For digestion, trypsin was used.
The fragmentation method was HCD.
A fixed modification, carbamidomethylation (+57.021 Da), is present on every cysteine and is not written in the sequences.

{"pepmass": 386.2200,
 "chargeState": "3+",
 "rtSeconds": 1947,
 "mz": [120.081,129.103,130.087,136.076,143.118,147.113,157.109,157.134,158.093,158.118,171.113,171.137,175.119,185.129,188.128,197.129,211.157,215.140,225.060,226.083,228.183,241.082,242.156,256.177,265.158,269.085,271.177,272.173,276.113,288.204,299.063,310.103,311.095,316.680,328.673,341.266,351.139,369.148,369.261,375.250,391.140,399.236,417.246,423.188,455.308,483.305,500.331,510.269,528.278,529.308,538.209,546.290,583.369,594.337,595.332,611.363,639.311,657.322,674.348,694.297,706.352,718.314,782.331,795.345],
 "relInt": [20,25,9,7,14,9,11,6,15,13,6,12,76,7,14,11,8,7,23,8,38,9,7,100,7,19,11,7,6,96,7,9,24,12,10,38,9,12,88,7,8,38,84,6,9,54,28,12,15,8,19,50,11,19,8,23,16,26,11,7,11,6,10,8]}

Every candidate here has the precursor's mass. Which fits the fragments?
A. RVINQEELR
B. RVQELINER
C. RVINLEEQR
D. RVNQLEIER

It is A, RVINQEELR. Matches (b and y ions) = 10 for A, 2 for B, 6 for C and 5 for D.

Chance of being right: 99%
Explained peaks: y1-H2O = 157.109; y1-NH3 = 158.093; y1 = 175.119; a2 = 228.183; b4++ = 242.156; b2 = 256.177; y2-NH3 = 271.177; y2 = 288.204; y5-H2O++ = 328.673; a3 = 341.266; b3 = 369.261; y3-H2O = 399.236; y3 = 417.246; a4 = 455.308; b4 = 483.305; y4-H2O = 528.278; y4 = 546.290; a5 = 583.369; b5-NH3 = 594.337; b5 = 611.363; y5-NH3 = 657.322; y5 = 674.348